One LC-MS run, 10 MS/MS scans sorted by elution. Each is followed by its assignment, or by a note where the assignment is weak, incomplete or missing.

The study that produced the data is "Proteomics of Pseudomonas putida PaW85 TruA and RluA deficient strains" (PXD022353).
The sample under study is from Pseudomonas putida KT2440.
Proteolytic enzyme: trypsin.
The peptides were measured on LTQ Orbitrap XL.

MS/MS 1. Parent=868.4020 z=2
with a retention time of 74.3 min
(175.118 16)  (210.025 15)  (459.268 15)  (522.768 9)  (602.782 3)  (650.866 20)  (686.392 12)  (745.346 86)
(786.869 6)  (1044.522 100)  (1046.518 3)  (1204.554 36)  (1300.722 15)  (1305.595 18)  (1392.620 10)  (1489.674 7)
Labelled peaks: 175.118 [y1]; 459.268 [y4]; 522.768 [y10^2+]; 602.782 [y11^2+]; 686.392 [y7]; 745.346 [y14^2+]; 786.869 [y15-H2O^2+]; 1044.522 [y10]; 1204.554 [y11]; 1305.595 [y12]; 1392.620 [y13]; 1489.674 [y14]
Proposed sequence: GSTPSTC[Carbamidomethyl]PTC[Carbamidomethyl]GGIGQVR isolated at M+1 - firm

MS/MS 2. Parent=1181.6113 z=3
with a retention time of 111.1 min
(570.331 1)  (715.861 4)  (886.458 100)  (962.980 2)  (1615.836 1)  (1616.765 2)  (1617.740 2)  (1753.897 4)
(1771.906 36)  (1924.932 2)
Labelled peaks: 886.458 [y15^2+]; 1753.897 [b18-H2O]; 1771.906 [b18]
Proposed sequence: TLNGSANFAINDGVLVNANLEQQLC[Carbamidomethyl]QAIATLNR - speculative

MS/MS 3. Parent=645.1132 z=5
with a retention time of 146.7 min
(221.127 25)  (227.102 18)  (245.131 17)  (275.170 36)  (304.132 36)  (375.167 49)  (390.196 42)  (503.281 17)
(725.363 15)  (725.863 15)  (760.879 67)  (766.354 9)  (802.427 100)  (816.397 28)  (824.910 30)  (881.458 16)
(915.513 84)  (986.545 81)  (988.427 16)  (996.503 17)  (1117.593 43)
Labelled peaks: 245.131 [b2]; 375.167 [y5-NH3^2+]; 725.363 [y11^2+]; 725.863 [y11^2+ M+1]; 760.879 [y12^2+]; 766.354 [y5]; 816.397 [y13-NH3^2+]; 824.910 [y13^2+]; 881.458 [y14^2+]
Proposed sequence: MLTGQLYHAGC[Carbamidomethyl]PELQAEQIANKHWMHR isolated at M+2 - tentative

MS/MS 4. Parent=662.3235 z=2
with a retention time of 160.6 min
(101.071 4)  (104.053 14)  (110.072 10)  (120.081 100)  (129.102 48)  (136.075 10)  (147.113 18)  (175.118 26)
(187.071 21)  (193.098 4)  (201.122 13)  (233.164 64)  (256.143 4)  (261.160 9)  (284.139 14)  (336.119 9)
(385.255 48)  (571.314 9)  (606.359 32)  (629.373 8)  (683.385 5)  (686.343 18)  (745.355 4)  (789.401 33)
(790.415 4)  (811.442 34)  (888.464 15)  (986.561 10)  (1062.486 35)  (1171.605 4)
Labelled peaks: 120.081 [Imm-F]; 175.118 [y1]; 187.071 [internal DA]; 233.164 [a2]; 261.160 [b2]; 385.255 [y3]; 571.314 [y5]; 686.343 [y6]; 1062.486 [y9]
Proposed sequence: FLDNFDADPIR isolated at M+1 - good; FLDNFDADPLR isolated at M+1 - speculative
Leucine and isoleucine cannot be told apart here.

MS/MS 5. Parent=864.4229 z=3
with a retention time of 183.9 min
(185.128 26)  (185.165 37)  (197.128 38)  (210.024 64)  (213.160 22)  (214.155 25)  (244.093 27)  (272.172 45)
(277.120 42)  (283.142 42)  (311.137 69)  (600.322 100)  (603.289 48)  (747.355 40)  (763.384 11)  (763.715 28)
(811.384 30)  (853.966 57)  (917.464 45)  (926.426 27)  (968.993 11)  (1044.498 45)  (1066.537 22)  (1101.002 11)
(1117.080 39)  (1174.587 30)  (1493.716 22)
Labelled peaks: 244.093 [b2]; 747.355 [y12^2+]; 811.384 [y14^2+]; 917.464 [y16^2+]; 1066.537 [y19^2+]; 1117.080 [y20^2+]; 1174.587 [y21^2+]; 1493.716 [y12]
Proposed sequence: DQN[Deamidated]TQAVLVGAPKLEDYLDEESR - tentative; DQNTQAVLVGAPKLEDYLDEESR isolated at M+1 - speculative
Deamidation and a 13C precursor both add about 1 Da.

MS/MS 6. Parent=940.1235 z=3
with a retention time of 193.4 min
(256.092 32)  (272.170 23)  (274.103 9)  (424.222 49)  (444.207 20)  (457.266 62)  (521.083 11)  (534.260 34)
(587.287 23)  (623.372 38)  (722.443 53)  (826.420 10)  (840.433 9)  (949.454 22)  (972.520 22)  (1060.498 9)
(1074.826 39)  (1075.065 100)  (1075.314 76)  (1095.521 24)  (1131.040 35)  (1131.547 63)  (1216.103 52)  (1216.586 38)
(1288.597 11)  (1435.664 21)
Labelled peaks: 256.092 [b3-H2O]; 274.103 [b3]; 444.207 [b5]; 534.260 [y5]; 1095.521 [y20^2+]; 1131.040 [y21^2+]; 1131.547 [y21^2+ M+1]; 1216.103 [y23^2+]; 1288.597 [y12]; 1435.664 [y13]
Proposed sequence: DTGIGIAADQQQAIFGAFHQVDGTSNR isolated at M+1 - good

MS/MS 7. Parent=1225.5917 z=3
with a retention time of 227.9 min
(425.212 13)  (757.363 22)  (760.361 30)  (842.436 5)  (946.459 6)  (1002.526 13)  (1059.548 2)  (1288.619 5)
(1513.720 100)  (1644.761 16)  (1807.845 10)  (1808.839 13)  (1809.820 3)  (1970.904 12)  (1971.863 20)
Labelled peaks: 425.212 [y3]; 757.363 [y13^2+]; 760.361 [y6]; 946.459 [y8]; 1002.526 [b10]; 1059.548 [b11]; 1288.619 [y11]; 1513.720 [y13]; 1644.761 [y14]; 1807.845 [y15]; 1808.839 [y15 M+1]; 1970.904 [y16]
Proposed sequence: INYSPSVAAVGATAAQSIYYMPQNDLSVTAYYSR isolated at M+3 - tentative; INYSPSVAAVGATAAQ[Deamidated]SIYYMPQNDLSVTAYYSR isolated at M+2 - speculative; IN[Deamidated]YSPSVAAVGATAAQSIYYMPQNDLSVTAYYSR isolated at M+2 - speculative
Deamidation and a 13C precursor both add about 1 Da.

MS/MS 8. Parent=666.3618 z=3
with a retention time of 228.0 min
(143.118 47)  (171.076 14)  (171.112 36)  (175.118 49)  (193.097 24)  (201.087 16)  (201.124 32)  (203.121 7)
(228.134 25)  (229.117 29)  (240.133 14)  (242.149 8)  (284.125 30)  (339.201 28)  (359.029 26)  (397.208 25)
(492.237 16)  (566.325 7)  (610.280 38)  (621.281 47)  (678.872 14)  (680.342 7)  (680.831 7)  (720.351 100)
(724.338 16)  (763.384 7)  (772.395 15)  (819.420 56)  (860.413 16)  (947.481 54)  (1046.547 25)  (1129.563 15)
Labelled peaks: 143.118 [a2]; 171.112 [b2]; 175.118 [y1]; 201.087 [internal AE]; 201.124 [internal VE-CO]; 228.134 [internal VQ]; 229.117 [internal VE]; 240.133 [internal PAA]; 242.149 [b3]; 339.201 [internal AGLP]; 492.237 [y4]; 566.325 [internal PAAVVQ]; 621.281 [y5]; 720.351 [y6]; 819.420 [y7]; 947.481 [y8]; 1046.547 [y9]
Proposed sequence: GLAEAGLPAAVVQVVETTDR isolated at M+1 - fair; GLAAADLPAAVVQVVETTDR isolated at M+1 - speculative
The fragments do not clearly separate these candidates.

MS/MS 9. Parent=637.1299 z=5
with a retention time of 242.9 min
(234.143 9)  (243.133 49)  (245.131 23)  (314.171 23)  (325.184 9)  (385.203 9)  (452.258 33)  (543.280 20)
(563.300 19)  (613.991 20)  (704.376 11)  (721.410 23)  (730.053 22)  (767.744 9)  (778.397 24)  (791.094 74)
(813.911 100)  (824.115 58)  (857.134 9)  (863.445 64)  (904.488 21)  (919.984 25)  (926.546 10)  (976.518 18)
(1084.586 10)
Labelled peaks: 314.171 [internal AEL]; 563.300 [y9^2+]; 778.397 [y13^2+]; 813.911 [y14^2+]; 863.445 [y15^2+]; 919.984 [y16^2+]; 976.518 [y17^2+]
Proposed sequence: LKVEGINDC[Carbamidomethyl]AELLVAALMDNREPHIFGR isolated at M+1 - tentative; LKVEGIN[Deamidated]DC[Carbamidomethyl]AELLVAALMDNREPHIFGR - speculative
Deamidation and a 13C precursor both add about 1 Da.

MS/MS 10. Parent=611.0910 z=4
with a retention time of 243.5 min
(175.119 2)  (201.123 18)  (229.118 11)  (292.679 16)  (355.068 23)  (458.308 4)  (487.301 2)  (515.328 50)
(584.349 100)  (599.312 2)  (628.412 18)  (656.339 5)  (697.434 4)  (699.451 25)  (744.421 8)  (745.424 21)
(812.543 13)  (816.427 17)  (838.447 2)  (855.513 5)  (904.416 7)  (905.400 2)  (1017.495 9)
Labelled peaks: 175.119 [y1]; 201.123 [internal LS]; 292.679 [y5^2+]; 487.301 [y4]; 584.349 [y5]; 697.434 [y6]; 816.427 [b9]; 855.513 [y8]
Proposed sequence: APIFSATGAPPSVFAGLSALPAQLR isolated at M+2 - good